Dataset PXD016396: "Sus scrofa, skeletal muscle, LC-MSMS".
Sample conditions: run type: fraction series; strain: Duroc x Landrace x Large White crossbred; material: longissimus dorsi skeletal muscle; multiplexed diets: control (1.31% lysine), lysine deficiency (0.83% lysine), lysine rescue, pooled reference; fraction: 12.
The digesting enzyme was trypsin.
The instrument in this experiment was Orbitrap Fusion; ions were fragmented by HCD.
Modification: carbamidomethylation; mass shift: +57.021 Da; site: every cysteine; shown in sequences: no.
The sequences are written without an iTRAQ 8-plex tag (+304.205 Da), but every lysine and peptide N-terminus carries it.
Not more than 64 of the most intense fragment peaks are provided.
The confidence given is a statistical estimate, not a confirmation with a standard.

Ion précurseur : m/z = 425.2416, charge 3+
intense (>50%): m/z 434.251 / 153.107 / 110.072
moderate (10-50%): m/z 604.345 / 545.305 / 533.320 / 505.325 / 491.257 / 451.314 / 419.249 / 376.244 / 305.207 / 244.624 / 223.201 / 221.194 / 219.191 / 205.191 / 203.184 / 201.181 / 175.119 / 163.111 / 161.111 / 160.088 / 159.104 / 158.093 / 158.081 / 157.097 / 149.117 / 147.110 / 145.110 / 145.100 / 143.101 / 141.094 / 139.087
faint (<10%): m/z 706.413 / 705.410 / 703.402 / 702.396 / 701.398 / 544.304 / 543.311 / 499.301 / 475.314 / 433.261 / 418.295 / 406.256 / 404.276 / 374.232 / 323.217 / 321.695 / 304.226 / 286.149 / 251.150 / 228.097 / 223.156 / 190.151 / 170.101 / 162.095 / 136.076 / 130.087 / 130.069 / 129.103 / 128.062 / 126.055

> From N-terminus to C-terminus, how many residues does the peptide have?
It has 9 residues.

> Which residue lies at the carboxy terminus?
That is arginine (R).

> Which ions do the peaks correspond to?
{"y1+": 175.119, "y5+": 491.257, "y6+": 604.345, "b1+": 434.251, "b2+": 533.320, "y1-NH3+": 158.093, "y3-NH3+": 286.149, "a1+": 406.256, "a2+": 505.325, "imm(H)": 110.072}

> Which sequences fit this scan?
EVHLSTGAR - confident, 98%

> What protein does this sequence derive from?
Laminin subunit alpha-2 (A0A8D1AS40), residues 2705 to 2713; it is shared, with other genes numbering 24.

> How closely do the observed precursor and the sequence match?
The calculated value is m/z 425.2437, and the resulting error is -5.0 ppm.